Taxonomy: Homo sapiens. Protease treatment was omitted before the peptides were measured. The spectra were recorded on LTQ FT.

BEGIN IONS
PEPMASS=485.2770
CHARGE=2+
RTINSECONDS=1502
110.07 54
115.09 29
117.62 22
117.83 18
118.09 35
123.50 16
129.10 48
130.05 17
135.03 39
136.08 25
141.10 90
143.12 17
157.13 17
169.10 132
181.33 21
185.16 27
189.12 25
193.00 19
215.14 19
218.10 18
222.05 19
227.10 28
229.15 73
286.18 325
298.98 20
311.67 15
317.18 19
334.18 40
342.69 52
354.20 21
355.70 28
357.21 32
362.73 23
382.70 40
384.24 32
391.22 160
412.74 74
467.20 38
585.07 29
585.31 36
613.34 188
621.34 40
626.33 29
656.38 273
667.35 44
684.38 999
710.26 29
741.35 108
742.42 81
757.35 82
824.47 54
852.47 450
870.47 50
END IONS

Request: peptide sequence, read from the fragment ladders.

Precursor (2+) at m/z 485.2770: neutral mass 968.539 Da.

The y ions, taken from the C-terminus, build up from water plus a proton (19.018):
y1 118.09: +99.07 = V
y2 189.12: +71.03 = A
y3 286.18: +97.06 = P
y4 357.21: +71.03 = A
y? 742.42: +385.21 = a stretch that the mass alone does not identify
y? 870.47: +128.05 = Q
How far from the last y ion to MH+? 99.08 = V

b series, N-terminal residue first, counted from a proton (1.007):
b? 384.24: +383.23 = a stretch that the mass alone does not identify
b? 613.34: +229.10 = a gap that could be Q + T
b? 684.38: +71.04 = A
b? 852.47: +168.09 = a gap that could be A + P
MH+ minus water minus the last b ion: 99.07 = V

b 384.24 plus y 742.42 differs from the neutral mass plus two protons by 156.11 = R

Partial sequence: VQR[229.10 Da]APAV.

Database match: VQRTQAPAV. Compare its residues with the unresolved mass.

Gap 229.10 -> TQ (229.106)
Peptide mass: 968.540 Da (calculated).

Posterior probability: 99%
Fragment matches:
* 118.09 = y1+
* 141.10 = internal AP-CO
* 169.10 = internal AP
* 189.12 = y2+
* 286.18 = y3+
* 334.18 = b6-NH3++
* 342.69 = b6++
* 357.21 = y4+
* 382.70 = b7-NH3++
* 384.24 = b3+
* 391.22 = b7++
* 613.34 = b5+
* 656.38 = a6+
* 667.35 = b6-NH3+
* 684.38 = b6+
* 742.42 = y7+
* 824.47 = a8+
* 852.47 = b8+
* 870.47 = y8+